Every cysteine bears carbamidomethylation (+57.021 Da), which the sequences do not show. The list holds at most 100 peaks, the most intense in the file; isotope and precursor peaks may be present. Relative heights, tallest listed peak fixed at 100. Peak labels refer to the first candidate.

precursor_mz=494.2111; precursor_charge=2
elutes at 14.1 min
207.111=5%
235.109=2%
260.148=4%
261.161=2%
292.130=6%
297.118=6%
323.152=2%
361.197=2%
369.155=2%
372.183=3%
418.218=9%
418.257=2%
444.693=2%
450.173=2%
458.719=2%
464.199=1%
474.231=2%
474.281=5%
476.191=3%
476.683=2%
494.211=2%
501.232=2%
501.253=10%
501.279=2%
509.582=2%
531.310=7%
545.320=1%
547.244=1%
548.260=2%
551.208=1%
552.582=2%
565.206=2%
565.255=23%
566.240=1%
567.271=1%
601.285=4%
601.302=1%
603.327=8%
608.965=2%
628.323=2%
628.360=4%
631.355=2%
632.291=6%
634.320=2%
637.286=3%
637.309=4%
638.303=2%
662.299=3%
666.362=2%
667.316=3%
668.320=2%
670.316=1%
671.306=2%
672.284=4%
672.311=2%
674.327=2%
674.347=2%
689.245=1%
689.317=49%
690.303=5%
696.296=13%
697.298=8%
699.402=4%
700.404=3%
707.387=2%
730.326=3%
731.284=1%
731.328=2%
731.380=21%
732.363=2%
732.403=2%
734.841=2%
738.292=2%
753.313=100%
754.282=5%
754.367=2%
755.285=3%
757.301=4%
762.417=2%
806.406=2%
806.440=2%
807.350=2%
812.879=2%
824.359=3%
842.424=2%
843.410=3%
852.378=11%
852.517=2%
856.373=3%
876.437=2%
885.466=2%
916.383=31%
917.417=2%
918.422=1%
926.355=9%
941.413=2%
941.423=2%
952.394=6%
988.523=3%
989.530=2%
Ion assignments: 753.313 -> y6; 689.317 -> y6-CH4SO; 916.383 -> y7; 565.255 -> y4; 696.296 -> y5; 852.378 -> y7-CH4SO; 418.218 -> y3; 697.298 -> y5 iso1; 292.130 -> b3; 207.111 -> a2; 494.211 -> p++; 450.173 -> y7-NH3++; 361.197 -> y2; 235.109 -> b2; 547.244 -> y4-H2O
Suggested sequence: AYGMM(+15.99)GWR - 0.99
Chemical formula: C43H62N12O11S2
Calculated mass: 986.4102 Da
Precursor error: -2.6 ppm
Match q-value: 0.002

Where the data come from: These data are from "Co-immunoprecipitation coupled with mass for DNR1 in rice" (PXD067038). Sample origin: Oryza sativa. Sample details: strain: Zhonghua 11; genotype: pAct::DNR1-Flag transgenic; treatment: anti-Flag co-immunoprecipitation of DNR1-Flag; extract: anti-Flag immunoprecipitate, gel band. Digestion protease: trypsin. MS instrument: autoflex | fragmentation: CID.